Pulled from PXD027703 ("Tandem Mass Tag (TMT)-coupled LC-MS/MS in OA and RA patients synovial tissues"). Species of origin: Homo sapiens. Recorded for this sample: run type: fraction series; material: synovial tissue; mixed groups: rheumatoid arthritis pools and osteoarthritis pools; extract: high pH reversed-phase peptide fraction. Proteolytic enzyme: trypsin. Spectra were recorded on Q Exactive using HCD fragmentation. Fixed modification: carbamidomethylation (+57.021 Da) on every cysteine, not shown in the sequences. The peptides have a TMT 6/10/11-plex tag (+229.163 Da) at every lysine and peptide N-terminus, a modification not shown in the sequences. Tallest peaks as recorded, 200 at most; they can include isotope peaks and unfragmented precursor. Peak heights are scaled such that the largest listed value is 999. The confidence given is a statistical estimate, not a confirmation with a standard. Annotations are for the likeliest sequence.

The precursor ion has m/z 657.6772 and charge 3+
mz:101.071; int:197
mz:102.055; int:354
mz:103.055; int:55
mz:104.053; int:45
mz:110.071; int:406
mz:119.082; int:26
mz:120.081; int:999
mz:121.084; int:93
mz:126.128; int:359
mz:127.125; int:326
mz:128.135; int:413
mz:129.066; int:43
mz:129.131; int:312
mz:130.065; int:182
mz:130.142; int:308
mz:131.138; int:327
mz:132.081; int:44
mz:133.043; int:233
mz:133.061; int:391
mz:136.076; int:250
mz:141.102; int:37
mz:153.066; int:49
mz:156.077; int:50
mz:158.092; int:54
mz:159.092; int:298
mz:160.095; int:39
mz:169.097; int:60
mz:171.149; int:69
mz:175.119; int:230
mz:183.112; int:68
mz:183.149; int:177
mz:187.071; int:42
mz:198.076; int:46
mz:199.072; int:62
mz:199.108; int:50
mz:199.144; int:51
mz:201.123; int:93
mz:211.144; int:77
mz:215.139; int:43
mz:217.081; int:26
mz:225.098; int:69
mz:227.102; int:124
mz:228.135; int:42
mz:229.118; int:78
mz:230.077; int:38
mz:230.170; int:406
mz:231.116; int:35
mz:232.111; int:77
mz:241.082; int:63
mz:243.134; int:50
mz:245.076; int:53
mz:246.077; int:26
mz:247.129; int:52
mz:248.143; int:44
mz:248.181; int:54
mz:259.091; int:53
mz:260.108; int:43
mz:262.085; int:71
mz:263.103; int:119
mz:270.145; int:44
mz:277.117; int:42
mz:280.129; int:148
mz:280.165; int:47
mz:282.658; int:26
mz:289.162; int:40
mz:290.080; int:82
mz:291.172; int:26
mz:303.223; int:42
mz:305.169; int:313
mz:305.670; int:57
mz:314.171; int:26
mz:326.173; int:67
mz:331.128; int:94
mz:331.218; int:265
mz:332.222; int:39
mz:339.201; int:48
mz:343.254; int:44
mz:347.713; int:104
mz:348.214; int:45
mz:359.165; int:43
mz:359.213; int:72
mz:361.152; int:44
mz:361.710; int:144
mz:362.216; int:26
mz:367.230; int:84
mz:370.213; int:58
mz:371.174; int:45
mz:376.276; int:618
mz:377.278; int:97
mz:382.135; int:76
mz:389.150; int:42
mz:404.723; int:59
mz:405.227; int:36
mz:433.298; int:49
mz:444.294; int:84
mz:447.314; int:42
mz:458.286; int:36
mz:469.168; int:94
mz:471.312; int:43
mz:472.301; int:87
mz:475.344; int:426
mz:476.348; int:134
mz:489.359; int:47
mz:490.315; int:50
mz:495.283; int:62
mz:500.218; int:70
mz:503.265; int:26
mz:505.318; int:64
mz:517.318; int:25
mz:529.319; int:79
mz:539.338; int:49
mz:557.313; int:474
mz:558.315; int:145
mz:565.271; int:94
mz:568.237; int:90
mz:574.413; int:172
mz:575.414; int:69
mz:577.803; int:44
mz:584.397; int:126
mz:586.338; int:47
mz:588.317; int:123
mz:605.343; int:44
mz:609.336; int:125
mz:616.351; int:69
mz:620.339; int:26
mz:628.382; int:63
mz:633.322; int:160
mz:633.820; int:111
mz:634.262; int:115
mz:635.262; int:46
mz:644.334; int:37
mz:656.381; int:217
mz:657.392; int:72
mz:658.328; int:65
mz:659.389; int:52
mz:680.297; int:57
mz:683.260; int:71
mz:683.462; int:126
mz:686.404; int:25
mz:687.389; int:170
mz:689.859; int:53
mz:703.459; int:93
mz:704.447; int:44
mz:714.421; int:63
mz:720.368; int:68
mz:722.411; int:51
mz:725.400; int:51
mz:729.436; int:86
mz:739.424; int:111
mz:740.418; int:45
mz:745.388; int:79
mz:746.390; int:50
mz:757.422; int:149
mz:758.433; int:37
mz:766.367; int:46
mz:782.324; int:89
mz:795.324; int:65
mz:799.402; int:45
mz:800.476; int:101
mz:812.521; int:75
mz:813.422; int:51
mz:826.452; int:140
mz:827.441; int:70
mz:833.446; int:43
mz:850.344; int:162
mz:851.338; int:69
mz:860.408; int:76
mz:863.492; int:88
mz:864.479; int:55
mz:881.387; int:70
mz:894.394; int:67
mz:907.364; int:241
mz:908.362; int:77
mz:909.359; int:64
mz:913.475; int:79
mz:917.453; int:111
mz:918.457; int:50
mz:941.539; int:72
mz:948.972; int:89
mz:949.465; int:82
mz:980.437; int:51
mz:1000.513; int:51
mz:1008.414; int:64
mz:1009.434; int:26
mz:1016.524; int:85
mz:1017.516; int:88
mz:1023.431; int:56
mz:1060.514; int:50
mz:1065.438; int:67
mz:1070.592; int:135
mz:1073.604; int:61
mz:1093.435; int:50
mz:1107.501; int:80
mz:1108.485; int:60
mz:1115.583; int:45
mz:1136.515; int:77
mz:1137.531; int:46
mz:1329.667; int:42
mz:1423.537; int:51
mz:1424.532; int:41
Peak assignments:
* 175.12 = y1 +R
* 289.16 = y2 +N
* 565.27 = y4 +FE
* 680.30 = y5 +D
* 795.32 = y6 +D
* 894.39 = y7 +V
* 1023.43 = y8 +E
* 1136.52 = y9 +L
* 367.23 = b1 +H
* 495.28 = b2 +Q
* 248.14 = b2(2+)
* 609.34 = b3 +N
* 305.17 = b3(2+)
* 722.41 = b4 +I
* 361.71 = b4(2+)
* 158.09 = y1-NH3
* 101.07 = immonium Q
* 102.06 = immonium E
* 110.07 = immonium H
* 120.08 = immonium F
* 230.17 = cleaved tag
* 126.13 = tag reporter
* 127.13 = tag reporter
* 128.14 = tag reporter
* 129.13 = tag reporter
* 130.14 = tag reporter
* 131.14 = tag reporter
* 121.08 = immonium F 13C
* 305.67 = b3(2+) 13C
Best hit: HQNILLEVDDFENR 0.99
Modifications: only the fixed ones
Formula: C83[13C]4H136N23[15N]O28
Calculated monoisotopic mass: 1970.0060 Da
Error: +1.9 ppm
Bonds covered: 12 of 13
Protein match: ATP-binding cassette sub-family A member 6 (ABCA6, Q8N139)
Protein positions: 926-939
Measured neutral mass: 1970.010 Da
Order not shown by the fragments: F11-E12